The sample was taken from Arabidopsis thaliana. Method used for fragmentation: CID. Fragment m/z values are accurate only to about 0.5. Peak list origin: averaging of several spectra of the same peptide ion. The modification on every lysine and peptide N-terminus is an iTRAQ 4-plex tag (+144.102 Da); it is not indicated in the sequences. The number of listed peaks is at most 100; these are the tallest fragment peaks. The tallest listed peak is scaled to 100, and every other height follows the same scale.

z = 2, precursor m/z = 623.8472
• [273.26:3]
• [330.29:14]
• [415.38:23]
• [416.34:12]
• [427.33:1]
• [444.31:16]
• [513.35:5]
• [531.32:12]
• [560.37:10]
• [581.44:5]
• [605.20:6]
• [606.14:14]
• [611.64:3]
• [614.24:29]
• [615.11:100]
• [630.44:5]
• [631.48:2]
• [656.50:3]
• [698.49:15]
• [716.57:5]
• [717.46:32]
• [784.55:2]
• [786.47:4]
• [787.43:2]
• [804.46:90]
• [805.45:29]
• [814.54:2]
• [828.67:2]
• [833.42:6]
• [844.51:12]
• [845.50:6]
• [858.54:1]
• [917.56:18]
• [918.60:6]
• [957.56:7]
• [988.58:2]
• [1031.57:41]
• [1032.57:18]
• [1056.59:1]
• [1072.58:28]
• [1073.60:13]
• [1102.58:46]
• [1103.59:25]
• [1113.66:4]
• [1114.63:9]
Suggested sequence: ANLSSVQIDR
Conf.: almost certain
PTMs: only the fixed ones
Formula: C49[13C]3H91N16[15N]O18
Calculated monoisotopic mass: 1245.6799 Da
Intensity explained: 70%
Bonds covered: 9 of 9
Organism: Arabidopsis thaliana
Peaks accounted for:
* 273.26 = y2-17
* 330.29 = b2
* 415.38 = a3
* 531.32 = y4
* 615.11 = precursor-18(2+)
* 630.44 = y5
* 631.48 = y5 13C
* 698.49 = b6-18
* 716.57 = b6
* 717.46 = y6
* 786.47 = y7-18
* 804.46 = y7
* 805.45 = y7 13C
* 844.51 = b7
* 845.50 = b7 13C
* 917.56 = y8
* 918.60 = y8 13C
* 957.56 = b8
* 1031.57 = y9
* 1032.57 = y9 13C
* 1072.58 = b9
* 1073.60 = b9 13C